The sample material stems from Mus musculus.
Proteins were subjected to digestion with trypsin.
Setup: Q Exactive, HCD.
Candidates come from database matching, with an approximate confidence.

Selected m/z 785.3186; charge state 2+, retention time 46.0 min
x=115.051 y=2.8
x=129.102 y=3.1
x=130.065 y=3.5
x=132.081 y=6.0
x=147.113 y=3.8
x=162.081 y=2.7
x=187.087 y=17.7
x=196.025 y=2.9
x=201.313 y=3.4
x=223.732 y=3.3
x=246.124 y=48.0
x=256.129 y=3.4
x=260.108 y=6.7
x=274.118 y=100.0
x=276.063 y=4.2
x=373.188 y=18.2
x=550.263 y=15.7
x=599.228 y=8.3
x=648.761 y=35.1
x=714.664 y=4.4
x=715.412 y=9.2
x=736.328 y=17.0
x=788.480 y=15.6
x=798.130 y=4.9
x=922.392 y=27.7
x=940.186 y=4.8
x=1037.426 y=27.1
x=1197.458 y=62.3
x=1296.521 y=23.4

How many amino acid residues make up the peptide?
Number of residues: 13.

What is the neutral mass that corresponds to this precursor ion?
The value is 1568.623 Da, the product of (m/z − 1.00728) and 2.

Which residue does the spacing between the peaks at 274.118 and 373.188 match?
The distance between the peaks is 99.070, which fits the residue mass of valine (V), 99.068.

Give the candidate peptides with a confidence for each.
SWVC(cam)DGEADC(cam)KDK
Est. probability: 99%

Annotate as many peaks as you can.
{"y1-18": 129.102, "y1": 147.113, "a2": 246.124, "int(VC(cam))": 260.108, "b2": 274.118, "int(C(cam)D)": 276.063, "b3": 373.188, "y4": 550.263, "y10(2+)": 599.228, "y11(2+)": 648.761, "y6": 736.328, "y8": 922.392, "y9": 1037.426, "y10": 1197.458, "y11": 1296.521}

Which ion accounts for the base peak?
The peak at m/z 274.118 is the ion b2, which here means the first 2 residues (SW), charge 1+.

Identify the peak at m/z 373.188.
It is b3 at m/z 373.188: the first 3 residues (SWV), charge 1+.